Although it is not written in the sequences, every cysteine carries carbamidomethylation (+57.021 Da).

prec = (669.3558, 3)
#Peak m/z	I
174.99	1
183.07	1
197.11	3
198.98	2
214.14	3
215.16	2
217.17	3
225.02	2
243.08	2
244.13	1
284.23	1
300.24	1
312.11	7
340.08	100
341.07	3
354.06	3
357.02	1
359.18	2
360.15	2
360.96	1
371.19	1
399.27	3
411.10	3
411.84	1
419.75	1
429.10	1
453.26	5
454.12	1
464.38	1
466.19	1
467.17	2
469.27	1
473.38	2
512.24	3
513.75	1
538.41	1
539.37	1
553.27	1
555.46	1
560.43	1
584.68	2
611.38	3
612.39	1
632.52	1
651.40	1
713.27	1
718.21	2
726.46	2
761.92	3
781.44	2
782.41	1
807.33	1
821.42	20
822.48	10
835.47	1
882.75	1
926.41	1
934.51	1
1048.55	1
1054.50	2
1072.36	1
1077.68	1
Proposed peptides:
1. QIELANECNLPIVIHSR, 99%
Modified residues: only the fixed ones; Formula: C86H144N26O27S; Monoisotopic mass: 2005.0415 Da; Precursor mass error: +2.0 ppm; Intensity explained: 23%; Backbone bonds with an ion: 5 of 16; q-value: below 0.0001; From protein: Hydrolase, TatD family (HMPREF0389_00352, D6GRZ6); Residues: 115-131; Taxon: Filifactor alocis
Assigned peaks:
a2	214.14
b3-NH3	354.06
y3	399.27
y7++	411.10
y4	512.24
y5	611.38
y5 isotope	612.39
y13++	761.92
y7	821.42
y7 isotope	822.48
b9-H2O	1054.50

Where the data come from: The analysed material came from Filifactor alocis. The study compares the whole proteomes of a Filifactor alocis reference strain and nine clinical oral isolates by label-free quantification, in triplicate cultures per strain. Strains carrying the RTX toxin gene ftxA are compared with strains lacking it. Sample details: material: cells; medium: fastidious anaerobe agar; time: 3 days; extract: tryptic digest (PreOmics iST). The proteins had been digested by trypsin. MS2 spectra: HCD, acquired on Orbitrap Fusion. The fragment scans are low resolution (about ±0.5 m/z).